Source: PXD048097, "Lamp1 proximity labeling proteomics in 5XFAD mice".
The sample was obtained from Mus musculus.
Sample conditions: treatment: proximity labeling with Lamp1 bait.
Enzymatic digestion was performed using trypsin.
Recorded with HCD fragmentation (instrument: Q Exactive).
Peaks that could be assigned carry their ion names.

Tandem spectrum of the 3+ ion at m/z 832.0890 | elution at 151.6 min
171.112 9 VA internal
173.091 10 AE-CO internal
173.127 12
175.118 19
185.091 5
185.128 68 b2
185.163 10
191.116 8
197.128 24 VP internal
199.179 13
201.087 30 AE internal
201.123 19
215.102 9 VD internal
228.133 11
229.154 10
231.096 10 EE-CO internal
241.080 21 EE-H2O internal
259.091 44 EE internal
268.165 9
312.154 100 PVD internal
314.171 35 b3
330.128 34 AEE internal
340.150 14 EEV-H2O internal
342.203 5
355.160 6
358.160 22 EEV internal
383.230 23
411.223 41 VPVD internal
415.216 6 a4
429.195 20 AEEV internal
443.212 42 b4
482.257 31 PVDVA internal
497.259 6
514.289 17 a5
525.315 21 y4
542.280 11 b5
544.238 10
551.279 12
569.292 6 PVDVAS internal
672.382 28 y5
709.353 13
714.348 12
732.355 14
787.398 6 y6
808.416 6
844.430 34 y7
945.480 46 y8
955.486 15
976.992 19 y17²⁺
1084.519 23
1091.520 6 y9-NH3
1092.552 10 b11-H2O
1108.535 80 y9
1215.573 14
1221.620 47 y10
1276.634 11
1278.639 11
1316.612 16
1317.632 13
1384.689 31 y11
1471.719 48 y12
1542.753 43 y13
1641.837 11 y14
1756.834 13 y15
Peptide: LAEEVPVDVASYLYTGDFHQLK
Certainty: 99%
Formula: C115H172N26O36
Mass error: +1.0 ppm
Share of listed intensity explained: 76%
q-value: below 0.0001
Species: Mus musculus
Neutral mass: 2493.245 Da
Stretches of unproven order: L1-A2, P6-V7, H19-K22